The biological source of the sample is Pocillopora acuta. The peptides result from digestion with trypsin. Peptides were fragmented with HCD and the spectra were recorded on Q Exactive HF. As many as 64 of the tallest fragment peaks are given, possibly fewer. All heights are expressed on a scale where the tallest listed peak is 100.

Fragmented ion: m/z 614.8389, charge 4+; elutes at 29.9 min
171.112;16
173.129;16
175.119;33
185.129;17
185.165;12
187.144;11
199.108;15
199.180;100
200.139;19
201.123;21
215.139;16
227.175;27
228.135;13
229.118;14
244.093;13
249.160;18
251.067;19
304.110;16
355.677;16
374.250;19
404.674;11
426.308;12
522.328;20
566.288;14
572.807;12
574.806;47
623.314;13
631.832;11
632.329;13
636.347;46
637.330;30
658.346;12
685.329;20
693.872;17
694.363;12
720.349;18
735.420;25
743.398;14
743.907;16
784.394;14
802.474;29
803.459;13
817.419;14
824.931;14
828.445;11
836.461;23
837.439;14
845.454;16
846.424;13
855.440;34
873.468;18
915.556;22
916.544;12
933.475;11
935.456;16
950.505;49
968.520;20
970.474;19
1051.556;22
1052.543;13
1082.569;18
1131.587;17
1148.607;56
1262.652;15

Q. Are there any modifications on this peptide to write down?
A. Negative.

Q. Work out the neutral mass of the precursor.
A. In daltons, 2455.326, from (m/z − 1.00728) × 4.

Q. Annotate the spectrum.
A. y1 at 175.119; y3 at 374.250; y5 at 636.347; y6 at 735.420; y7 at 836.461; y8 at 950.505; y9 at 1051.556; y10 at 1148.607; y10^2 at 574.806; y11 at 1262.652; y11^2 at 631.832; b2 at 227.175; y8-NH3 at 933.475; y10-NH3 at 1131.587; y10-NH3^2 at 566.288; y11-NH3^2 at 623.314; y15-H2O^2 at 828.445; a2 at 199.180; internal IG at 171.112; internal TV-CO at 173.129; internal AL at 185.129; internal PT at 199.108; internal AK at 200.139; internal TV at 201.123; internal QV at 228.135; internal GDA at 244.093; y11^2 M+1 at 632.329

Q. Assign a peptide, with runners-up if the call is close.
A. LIGDAAKNQVALNPTNTVFDAKR, probability 0.99